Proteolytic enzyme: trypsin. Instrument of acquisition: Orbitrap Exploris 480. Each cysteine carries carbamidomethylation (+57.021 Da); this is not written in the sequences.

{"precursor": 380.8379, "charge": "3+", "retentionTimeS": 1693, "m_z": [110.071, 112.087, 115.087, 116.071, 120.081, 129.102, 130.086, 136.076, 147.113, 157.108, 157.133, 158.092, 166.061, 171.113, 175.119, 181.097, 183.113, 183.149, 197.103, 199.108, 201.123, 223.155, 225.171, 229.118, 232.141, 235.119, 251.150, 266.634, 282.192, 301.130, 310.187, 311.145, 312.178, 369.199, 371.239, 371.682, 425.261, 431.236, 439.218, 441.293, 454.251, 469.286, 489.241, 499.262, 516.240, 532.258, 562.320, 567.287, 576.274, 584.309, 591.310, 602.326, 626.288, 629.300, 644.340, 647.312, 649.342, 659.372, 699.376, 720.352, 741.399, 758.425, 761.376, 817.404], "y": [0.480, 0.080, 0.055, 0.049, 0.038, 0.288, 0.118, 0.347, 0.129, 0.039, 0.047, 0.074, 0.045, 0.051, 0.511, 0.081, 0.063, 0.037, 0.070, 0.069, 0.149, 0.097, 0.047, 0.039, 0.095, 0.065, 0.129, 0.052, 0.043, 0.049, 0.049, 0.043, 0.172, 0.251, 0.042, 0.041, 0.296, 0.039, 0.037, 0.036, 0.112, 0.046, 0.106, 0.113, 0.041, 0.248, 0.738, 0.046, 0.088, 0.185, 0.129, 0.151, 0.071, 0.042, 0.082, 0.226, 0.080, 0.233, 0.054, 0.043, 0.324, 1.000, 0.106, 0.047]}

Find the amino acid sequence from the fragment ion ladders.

The precursor m/z of 380.8379 at charge 3+ translates to a neutral mass of 1139.492 Da.

From the C-terminus, the y series, with water plus one proton (19.018) as its origin:
y1 175.119: +156.101 = R
y2 312.178: +137.059 = H
y4 454.251: +142.073 = maybe A + A
y5 591.310: +137.059 = H
y6 720.352: +129.042 = E
y7 817.404: +97.052 = P
Remainder from the last y ion to MH+: 323.10 = maybe C(+57.02) + Y; order not shown

Together the steps give [323.10 Da]PEH[142.073 Da]HR, with each open stretch written as its mass.

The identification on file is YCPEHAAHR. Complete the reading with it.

- YC(cam): calculated 323.094, observed 323.10
- AA: calculated 142.074, observed 142.073
Its calculated mass is 1139.493 Da, and the precursor gives 1139.492.

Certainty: near certain, 99%
Identified fragments: 110.07 = H immonium, 112.09 = R-NH3 immonium, 136.08 = Y immonium, 157.11 = y1-H2O, 158.09 = y1-NH3, 175.12 = y1, 312.18 = y2, 454.25 = y4, 591.31 = y5, 720.35 = y6, 817.40 = y7